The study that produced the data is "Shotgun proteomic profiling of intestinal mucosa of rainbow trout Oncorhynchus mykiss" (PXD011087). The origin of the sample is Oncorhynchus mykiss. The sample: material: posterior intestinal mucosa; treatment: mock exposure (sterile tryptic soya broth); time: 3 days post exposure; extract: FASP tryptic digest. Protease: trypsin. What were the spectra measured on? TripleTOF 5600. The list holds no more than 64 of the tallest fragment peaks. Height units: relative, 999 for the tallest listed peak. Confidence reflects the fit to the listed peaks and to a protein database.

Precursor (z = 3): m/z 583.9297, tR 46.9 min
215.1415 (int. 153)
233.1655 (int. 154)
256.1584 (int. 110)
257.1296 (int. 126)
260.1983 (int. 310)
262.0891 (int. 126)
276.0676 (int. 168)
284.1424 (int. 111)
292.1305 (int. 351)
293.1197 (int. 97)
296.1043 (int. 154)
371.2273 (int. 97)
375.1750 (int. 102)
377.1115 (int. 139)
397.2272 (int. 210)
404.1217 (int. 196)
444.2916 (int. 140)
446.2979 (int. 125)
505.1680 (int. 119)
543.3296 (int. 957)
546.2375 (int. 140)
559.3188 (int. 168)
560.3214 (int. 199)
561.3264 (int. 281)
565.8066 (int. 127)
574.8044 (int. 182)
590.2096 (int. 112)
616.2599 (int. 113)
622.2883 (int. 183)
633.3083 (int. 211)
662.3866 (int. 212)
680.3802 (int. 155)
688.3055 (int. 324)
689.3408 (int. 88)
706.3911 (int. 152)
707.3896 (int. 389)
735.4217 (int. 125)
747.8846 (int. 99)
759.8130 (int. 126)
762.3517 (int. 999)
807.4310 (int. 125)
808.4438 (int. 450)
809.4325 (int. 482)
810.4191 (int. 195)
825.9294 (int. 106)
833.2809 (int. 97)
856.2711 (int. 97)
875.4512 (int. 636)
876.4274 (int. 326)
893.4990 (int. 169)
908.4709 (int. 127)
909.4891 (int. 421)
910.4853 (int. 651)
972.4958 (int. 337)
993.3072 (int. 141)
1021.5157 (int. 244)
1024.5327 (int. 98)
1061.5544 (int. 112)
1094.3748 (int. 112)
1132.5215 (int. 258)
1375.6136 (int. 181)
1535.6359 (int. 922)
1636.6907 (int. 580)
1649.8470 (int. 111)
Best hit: LTC(cam)DQC(cam)YEHPWLK
Estimated confidence: 99%
Modified residues: carbamidomethylation on C3 and carbamidomethylation on C6
Molecular formula: C77H112N20O23S2
Mass error: +1.3 ppm
Backbone bonds with an ion: 9 of 12
Neutral mass: 1748.767 Da
Peak annotations: 215.1415 [b2]; 260.1983 [y2]; 375.1750 [b3]; 377.1115 [TC(cam)D internal]; 397.2272 [PWL internal]; 404.1217 [C(cam)DQ internal]; 505.1680 [TC(cam)DQ internal]; 543.3296 [y4]; 546.2375 [y12 3+]; 622.2883 [y9-NH3 2+]; 680.3802 [y5]; 688.3055 [y10 2+]; 759.8130 [y11-NH3 2+]; 809.4325 [y6]; 972.4958 [y7]; 1132.5215 [y8]; 1375.6136 [y10]; 1535.6359 [y11]; 1636.6907 [y12]